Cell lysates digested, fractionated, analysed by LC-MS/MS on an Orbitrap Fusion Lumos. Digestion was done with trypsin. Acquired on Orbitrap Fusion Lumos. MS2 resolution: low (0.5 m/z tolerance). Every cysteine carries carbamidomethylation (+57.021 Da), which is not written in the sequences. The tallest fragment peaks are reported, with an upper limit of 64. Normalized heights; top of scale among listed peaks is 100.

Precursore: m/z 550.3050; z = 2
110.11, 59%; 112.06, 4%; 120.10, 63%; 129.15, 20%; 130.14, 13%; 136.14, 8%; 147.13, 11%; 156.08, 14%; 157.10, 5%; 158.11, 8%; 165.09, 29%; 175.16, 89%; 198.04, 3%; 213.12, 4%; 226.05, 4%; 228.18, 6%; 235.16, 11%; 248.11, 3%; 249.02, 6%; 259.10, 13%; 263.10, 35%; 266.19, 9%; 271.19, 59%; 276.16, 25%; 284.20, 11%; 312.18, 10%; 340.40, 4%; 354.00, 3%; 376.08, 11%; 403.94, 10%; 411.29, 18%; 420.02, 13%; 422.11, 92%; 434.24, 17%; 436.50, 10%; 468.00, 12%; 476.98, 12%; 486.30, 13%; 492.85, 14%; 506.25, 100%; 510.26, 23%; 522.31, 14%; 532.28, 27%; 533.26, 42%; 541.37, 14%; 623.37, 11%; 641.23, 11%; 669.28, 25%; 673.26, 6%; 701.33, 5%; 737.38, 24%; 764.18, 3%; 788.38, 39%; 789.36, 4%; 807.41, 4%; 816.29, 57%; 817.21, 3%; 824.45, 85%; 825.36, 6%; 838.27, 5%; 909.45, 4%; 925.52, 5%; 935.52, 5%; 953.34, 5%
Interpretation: FQSNLVVHR (confidence 99%)
PTMs: none
Formula: C49H78N16O13
Precursor mass error: +1.8 ppm
Share of listed intensity explained: 36%
Bonds covered: 8 of 8
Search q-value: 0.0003
Ions assigned:
* 175.16 = y1
* 312.18 = y2
* 411.29 = y3
* 510.26 = y4
* 623.37 = y5
* 737.38 = y6
* 824.45 = y7
* 476.98 = y8++
* 276.16 = b2
* 788.38 = b7
* 925.52 = b8
* 158.11 = y1-NH3
* 807.41 = y7-NH3
* 935.52 = y8-NH3
* 259.10 = b2-NH3
* 248.11 = a2
* 541.37 = parent-H2O++
* 110.11 = immonium H
* 789.36 = b7 isotope
* 825.36 = y7 isotope